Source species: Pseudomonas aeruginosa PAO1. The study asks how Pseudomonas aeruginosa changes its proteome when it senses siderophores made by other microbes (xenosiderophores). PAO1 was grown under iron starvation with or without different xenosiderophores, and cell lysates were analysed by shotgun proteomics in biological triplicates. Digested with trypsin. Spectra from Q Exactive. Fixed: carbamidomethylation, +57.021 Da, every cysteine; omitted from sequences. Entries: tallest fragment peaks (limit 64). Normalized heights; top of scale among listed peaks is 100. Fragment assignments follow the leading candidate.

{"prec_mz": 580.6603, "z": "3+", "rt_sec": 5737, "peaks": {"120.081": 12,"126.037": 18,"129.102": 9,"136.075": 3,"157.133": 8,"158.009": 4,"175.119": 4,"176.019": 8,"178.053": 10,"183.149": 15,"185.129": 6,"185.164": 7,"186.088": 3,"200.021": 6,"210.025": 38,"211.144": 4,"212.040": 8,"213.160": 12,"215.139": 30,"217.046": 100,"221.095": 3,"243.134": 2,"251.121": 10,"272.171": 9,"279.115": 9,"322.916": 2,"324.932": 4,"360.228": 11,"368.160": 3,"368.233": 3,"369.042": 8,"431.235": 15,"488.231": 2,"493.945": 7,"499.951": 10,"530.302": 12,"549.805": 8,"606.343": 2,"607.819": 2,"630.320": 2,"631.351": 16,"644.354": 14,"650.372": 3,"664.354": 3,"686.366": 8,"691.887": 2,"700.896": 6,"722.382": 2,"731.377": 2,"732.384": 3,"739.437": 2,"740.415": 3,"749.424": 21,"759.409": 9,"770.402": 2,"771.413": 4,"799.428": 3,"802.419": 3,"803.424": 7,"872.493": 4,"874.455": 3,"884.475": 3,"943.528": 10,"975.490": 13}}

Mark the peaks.
mz,ion
175.119,y1
215.139,a2
243.134,b2
431.235,y4
499.951,y14(3+)
530.302,y5
631.351,y6
644.354,y12(2+)
691.887,y13-H2O(2+)
700.896,y13(2+)
740.415,y14-H2O(2+)
749.424,y14(2+)
759.409,y7
872.493,y8
943.528,y9

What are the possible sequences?
EIPLTDKALQTVAQGR - 0.99